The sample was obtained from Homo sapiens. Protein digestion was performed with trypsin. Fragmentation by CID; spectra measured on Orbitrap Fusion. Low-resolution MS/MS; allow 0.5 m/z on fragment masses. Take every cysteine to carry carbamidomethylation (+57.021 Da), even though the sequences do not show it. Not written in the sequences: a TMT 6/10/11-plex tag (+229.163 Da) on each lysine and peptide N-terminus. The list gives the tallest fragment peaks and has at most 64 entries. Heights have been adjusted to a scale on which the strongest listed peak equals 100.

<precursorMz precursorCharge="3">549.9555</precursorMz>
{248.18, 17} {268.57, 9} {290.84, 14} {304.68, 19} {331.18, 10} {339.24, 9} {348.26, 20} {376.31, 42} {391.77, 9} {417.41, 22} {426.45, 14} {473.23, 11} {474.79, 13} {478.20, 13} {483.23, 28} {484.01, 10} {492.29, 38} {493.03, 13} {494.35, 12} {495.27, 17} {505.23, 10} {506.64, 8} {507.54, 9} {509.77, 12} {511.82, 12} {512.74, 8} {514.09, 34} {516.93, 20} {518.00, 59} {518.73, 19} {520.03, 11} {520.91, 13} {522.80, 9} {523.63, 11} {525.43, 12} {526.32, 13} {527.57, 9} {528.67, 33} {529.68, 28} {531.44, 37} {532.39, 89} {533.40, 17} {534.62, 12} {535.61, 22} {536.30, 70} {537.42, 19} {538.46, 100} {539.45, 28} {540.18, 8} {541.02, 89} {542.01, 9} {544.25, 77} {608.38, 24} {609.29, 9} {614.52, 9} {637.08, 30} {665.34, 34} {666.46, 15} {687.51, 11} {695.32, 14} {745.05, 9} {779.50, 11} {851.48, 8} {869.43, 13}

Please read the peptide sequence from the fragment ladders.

Precursor: m/z 549.9555; charge: 3+; neutral mass: 1646.845 Da.

y series, read from the C-terminus, starting from water plus a proton (19.018):
y1 376.31: +357.29 = K(+229.16)
y2 536.30: +159.99 = C(+57.02)
y3 665.34: +129.04 = E
y4 779.50: +114.16 = N
Beyond the last y ion, up to the whole peptide (MH+): 868.35 = a gap, left open

b-ion series, N-terminus onward, starting at 1.007 (a proton):
b2 495.27: +494.26 = perhaps H + Q, after taking off the terminal +229.16 (order unknown)
b3 608.38: +113.11 = L/I
b4 695.32: +86.94 = S
b6 869.43: +174.11 = maybe S + S

From these steps alone: <494.26>LS<174.11>NECK. Read L as L or I.

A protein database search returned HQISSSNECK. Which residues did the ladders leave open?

Gap 494.26 -> [+229.1629]-HQ (494.280)
Gap 174.11 -> SS (174.064)
Whole peptide: calculated 1646.845 Da, measured 1646.845.

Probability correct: 99%
Peak assignments: 248.18 b2++; 304.68 b3++; 348.26 b4++; 376.31 y1; 391.77 b5++; 492.29 b7++; 495.27 b2; 520.91 y7++; 536.30 y2; 537.42 y2 isotope; 544.25 parent-H2O+++; 608.38 b3; 609.29 b3 isotope; 637.08 b9++; 665.34 y3; 666.46 y3 isotope; 695.32 b4; 779.50 y4; 869.43 b6